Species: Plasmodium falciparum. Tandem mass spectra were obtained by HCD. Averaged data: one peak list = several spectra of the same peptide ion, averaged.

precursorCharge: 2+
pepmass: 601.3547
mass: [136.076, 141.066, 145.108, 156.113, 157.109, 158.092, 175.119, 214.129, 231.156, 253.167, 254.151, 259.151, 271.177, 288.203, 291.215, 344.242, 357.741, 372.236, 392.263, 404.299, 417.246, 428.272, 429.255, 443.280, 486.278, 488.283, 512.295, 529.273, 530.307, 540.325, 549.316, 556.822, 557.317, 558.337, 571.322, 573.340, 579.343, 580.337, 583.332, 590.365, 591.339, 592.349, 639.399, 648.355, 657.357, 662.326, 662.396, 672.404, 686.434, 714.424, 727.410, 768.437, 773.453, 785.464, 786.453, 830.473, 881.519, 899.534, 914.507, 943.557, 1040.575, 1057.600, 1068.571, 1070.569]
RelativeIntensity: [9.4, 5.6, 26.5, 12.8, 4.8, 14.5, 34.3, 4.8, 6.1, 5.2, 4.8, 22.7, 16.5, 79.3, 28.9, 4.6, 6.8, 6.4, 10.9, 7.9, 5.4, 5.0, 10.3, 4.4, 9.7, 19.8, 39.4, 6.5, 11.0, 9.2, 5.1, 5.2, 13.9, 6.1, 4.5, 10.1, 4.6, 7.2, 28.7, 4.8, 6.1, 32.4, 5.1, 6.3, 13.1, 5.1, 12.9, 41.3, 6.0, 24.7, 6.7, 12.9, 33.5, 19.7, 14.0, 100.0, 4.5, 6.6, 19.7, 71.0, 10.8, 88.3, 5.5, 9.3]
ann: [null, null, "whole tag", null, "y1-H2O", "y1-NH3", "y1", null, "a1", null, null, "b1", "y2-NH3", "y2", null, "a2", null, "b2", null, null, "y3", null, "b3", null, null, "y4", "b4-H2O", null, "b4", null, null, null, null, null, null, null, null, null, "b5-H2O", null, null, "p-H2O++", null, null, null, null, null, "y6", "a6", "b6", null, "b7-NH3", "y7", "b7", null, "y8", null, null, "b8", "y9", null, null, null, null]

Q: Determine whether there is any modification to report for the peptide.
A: Yes - an iTRAQ 4-plex tag on the N-terminus.

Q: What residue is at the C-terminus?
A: Arginine [R].

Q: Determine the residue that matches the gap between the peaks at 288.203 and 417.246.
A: The gap amounts to 129.043; the matching residue is glutamate (E) at residue mass 129.043.

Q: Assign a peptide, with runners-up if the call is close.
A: (+144.10)-NLGTALAELR [very strong]

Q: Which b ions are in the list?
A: b1, b2, b3, b4, b6, b7 and b8.

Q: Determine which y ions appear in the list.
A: y1, y2, y3, y4, y6, y7, y8 and y9.